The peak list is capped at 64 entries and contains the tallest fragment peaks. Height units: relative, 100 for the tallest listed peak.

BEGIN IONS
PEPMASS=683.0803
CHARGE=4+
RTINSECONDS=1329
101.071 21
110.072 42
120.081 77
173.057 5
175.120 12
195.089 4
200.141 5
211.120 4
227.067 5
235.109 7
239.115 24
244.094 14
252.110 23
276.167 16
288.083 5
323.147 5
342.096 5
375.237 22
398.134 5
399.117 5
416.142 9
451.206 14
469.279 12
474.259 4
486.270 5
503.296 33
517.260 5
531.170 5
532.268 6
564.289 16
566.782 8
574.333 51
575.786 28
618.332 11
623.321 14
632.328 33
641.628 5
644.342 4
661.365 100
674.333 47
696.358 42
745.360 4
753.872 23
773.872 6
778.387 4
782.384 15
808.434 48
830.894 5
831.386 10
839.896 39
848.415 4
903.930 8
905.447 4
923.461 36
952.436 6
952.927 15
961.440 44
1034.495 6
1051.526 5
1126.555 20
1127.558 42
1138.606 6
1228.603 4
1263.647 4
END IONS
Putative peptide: HNAQIVDKES[+27.9949]IQDGDQDFSAQVTR - fairly high
PTMs: formylation on S10 | Calculated mass: 2728.2689 Da | Bonds covered: 19 of 23 | Source protein: Branched-chain amino acid transport system substrate-binding protein (SAMN02745219_00112, A0A1M6ADM6) | Order not shown by the fragments: H1-N2, V6-D7, K8-S10
Peak labels: Q immonium (101.07), H immonium (110.07), F immonium (120.08), internal DG (173.06), y1 (175.12), internal FS (235.11), internal QD (244.09), b2 (252.11), y2 (276.17), internal DGD (288.08), b3 (323.15), y3 (375.24), internal QDGD (416.14), b4 (451.21), y4-NH3 (486.27), y4 (503.30), y9-H2O 2+ (517.26), b5 (564.29), b10-H2O 2+ (566.78), y5 (574.33), b10 2+ (575.79), b11-H2O 2+ (623.32), b11 2+ (632.33), y6-NH3 (644.34), y6 (661.37), b12 2+ (696.36), b13-NH3 2+ (745.36), b13 2+ (753.87), b14-NH3 2+ (773.87), b7 (778.39), b14 2+ (782.38), y7 (808.43), b15-H2O 2+ (830.89), b15-NH3 2+ (831.39), b15 2+ (839.90), b16 2+ (903.93), y8-H2O (905.45), y8 (923.46), b17-H2O 2+ (952.44), b17-NH3 2+ (952.93), b17 2+ (961.44), y9-NH3 (1034.50), y9 (1051.53), b11 (1263.65)

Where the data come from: Sample origin: Desulfofundulus sp. TPOSR. Sample details: strain: TPOSR (DSM 110707); genome: GCF_011393055.1; material: cells; treatment: lactate (20 mM) as electron donor; time: mid-exponential phase. Protein cleavage by trypsin. Spectra were acquired by HCD fragmentation; the instrument was Orbitrap Exploris 480.